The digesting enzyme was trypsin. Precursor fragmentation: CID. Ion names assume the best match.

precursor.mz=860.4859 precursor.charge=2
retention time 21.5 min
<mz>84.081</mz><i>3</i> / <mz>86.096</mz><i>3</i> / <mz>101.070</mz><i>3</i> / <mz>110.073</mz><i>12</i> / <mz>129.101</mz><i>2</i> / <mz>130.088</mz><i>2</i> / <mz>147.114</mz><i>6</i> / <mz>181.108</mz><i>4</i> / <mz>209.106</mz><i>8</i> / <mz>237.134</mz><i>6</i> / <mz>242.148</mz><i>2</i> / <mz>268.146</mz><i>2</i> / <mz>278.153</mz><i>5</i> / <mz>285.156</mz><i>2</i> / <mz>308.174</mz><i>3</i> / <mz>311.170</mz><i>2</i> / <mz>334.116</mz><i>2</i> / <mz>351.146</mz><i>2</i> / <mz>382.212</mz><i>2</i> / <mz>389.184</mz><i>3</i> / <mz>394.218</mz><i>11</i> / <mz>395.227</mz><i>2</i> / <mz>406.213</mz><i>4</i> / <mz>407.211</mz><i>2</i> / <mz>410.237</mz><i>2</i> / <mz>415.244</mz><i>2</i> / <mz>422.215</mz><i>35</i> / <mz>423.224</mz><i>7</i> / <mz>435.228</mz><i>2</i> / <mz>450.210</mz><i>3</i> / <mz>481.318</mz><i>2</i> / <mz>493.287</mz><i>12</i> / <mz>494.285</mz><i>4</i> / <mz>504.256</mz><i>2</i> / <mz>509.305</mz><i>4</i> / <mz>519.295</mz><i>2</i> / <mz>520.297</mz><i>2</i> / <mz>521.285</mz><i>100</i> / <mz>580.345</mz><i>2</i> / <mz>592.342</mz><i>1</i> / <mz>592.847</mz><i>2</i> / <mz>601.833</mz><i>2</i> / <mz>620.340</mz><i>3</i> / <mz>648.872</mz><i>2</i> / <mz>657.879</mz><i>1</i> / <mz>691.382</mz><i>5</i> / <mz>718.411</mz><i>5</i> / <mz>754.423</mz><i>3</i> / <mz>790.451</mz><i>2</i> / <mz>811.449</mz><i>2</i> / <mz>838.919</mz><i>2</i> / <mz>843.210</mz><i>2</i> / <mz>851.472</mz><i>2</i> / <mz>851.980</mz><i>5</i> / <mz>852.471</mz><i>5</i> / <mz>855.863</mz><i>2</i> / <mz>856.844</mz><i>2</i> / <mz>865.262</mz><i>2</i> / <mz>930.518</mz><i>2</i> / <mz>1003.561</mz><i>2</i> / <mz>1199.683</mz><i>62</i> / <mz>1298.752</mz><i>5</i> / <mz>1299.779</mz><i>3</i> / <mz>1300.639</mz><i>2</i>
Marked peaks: 84.081 -> imm K-NH3 | 86.096 -> imm L/I | 101.070 -> imm Q | 110.073 -> imm H | 129.101 -> y1-H2O | 130.088 -> y1-NH3 | 147.114 -> y1 | 237.134 -> int. HV | 278.153 -> y2 | 285.156 -> b3 | 308.174 -> int. AHV | 311.170 -> int. PVN | 389.184 -> y3-NH3 | 394.218 -> a4 | 406.213 -> y3 | 410.237 -> int. VPVN | 422.215 -> b4 | 493.287 -> a5 | 504.256 -> b5-NH3 | 509.305 -> int. PVNVV | 519.295 -> y4 | 521.285 -> b5 | 580.345 -> int. PVNVVA | 620.340 -> y5 | 648.872 -> b13-H2O(2+) | 657.879 -> b13(2+) | 691.382 -> y6 | 718.411 -> y13(2+) | 790.451 -> y7 | 851.472 -> precursor-H2O(2+) | 930.518 -> b9 | 1003.561 -> y9 | 1199.683 -> y11 | 1298.752 -> y12
Ranked matches:
1) VNAHVPVNVVATIQMK, very high
PTMs: none; Monoisotopic mass: 1718.9502 Da; Backbone bonds with an ion: 11 of 15; Residues the ladder does not order: V1-A3, P6-V7, N8-V9